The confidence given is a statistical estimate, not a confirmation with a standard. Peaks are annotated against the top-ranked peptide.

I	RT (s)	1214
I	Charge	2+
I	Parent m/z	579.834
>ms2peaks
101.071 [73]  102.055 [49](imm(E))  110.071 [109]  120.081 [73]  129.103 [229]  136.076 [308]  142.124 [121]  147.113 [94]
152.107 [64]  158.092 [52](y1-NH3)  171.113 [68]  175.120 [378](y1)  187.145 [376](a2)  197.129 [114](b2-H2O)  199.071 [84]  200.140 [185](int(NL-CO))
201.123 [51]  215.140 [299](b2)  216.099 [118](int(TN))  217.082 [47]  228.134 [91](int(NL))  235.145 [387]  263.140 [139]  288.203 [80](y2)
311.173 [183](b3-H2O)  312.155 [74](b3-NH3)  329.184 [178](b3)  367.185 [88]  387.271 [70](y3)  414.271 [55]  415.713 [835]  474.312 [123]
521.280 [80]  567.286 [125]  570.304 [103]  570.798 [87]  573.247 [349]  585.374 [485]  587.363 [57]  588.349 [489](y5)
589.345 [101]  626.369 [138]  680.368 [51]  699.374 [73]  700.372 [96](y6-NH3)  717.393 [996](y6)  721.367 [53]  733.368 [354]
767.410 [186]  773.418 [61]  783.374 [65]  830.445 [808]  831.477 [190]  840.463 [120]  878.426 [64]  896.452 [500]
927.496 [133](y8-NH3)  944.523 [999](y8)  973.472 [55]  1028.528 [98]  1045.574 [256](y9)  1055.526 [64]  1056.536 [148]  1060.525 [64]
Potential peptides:
1. LTNLENSVIR (99%)
PTMs: none; Calculated mass: 1157.6404 Da; Explained intensity: 41%; Bonds covered: 8 of 9; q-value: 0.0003; From protein: DNA recombination RmuC (DEACI_4032, A0A8S0WA76); Protein's organism: Acididesulfobacillus acetoxydans

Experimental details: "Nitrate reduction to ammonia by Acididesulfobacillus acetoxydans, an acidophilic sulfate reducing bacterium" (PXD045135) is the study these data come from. In terms of species, the sample is from Acididesulfobacillus acetoxydans. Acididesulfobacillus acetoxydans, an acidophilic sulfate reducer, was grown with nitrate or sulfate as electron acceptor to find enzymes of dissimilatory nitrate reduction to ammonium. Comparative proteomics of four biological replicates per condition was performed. Recorded for this sample: strain: DSM 29876; material: cells; medium: anoxic basal medium with glycerol and yeast extract; time: mid-exponential phase; treatment: nitrate as electron acceptor (20 mM nitrate). enzyme=trypsin. Measured on Orbitrap Exploris 480 (HCD).